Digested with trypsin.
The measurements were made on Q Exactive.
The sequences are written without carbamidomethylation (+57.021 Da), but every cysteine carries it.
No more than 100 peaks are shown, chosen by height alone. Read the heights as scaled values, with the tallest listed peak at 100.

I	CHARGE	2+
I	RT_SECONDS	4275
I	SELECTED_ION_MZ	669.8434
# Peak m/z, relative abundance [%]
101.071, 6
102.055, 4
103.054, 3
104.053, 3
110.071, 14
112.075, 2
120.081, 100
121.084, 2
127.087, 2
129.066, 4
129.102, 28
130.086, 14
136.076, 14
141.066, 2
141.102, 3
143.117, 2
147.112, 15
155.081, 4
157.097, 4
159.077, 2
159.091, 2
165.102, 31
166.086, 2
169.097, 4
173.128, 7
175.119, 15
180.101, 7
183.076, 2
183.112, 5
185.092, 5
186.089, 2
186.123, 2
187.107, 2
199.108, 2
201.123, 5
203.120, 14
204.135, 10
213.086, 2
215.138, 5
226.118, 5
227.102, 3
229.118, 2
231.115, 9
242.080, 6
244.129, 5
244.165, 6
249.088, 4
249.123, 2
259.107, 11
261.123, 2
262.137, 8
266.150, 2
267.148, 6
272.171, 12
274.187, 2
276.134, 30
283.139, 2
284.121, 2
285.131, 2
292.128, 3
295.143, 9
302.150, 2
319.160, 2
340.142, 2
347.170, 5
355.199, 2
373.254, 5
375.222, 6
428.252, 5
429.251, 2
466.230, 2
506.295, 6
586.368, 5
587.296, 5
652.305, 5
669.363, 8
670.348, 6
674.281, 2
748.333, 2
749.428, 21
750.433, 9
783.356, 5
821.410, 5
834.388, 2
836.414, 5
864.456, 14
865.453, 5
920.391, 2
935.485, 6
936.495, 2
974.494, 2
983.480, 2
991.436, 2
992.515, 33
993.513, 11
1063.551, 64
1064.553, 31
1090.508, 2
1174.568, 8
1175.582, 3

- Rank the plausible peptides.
  FQAGADYNVVVR (99%)

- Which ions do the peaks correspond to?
  101.071 -> Imm-Q, 120.081 -> Imm-F, 121.084 -> Imm-F iso1, 129.066 -> internal AG, 136.076 -> Imm-Y, 175.119 -> y1, 259.107 -> b2-NH3, 274.187 -> y2, 276.134 -> b2, 347.170 -> b3, 373.254 -> y3, 375.222 -> y6^2+, 586.368 -> y5, 749.428 -> y6, 750.433 -> y6 iso1, 864.456 -> y7, 865.453 -> y7 iso1, 935.485 -> y8, 936.495 -> y8 iso1, 992.515 -> y9, 993.513 -> y9 iso1, 1063.551 -> y10, 1064.553 -> y10 iso1
Looks chimeric with: M[Oxidation]TVAHMWFDGK [z=2] - 147.112 -> y1, 204.135 -> y2, 249.088 -> b2, 319.160 -> y3, 466.230 -> y4, 652.305 -> y5, 1090.508 -> y9